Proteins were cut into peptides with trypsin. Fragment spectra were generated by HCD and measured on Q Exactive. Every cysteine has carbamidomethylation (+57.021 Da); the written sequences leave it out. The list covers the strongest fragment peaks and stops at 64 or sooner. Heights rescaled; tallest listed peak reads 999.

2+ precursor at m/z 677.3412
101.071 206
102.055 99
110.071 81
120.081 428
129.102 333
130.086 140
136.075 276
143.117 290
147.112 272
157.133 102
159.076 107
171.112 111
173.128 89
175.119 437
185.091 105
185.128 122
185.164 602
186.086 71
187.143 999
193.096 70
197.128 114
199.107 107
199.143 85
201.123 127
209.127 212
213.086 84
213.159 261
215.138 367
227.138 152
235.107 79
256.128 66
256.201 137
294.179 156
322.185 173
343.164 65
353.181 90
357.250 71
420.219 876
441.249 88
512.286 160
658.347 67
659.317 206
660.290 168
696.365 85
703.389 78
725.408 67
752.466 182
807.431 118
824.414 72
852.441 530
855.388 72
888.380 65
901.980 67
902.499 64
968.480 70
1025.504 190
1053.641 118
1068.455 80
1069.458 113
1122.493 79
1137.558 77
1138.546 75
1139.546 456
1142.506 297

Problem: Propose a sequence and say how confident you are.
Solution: TLNGDQNVAFFK, almost certain, 99%

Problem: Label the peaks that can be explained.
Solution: 147.112 y1, 294.179 y2, 441.249 y3, 512.286 y4, 968.480 y8, 1025.504 y9, 1139.546 y10, 215.138 b2, 129.102 y1-H2O, 130.086 y1-NH3, 197.128 b2-H2O, 187.143 a2, 101.071 Q immonium, 120.081 F immonium

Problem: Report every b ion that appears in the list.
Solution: b2.

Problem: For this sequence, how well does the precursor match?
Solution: The calculated m/z is 677.3435, so the error is -3.4 ppm.

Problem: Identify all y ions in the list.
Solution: y1, y2, y3, y4, y8, y9 and y10.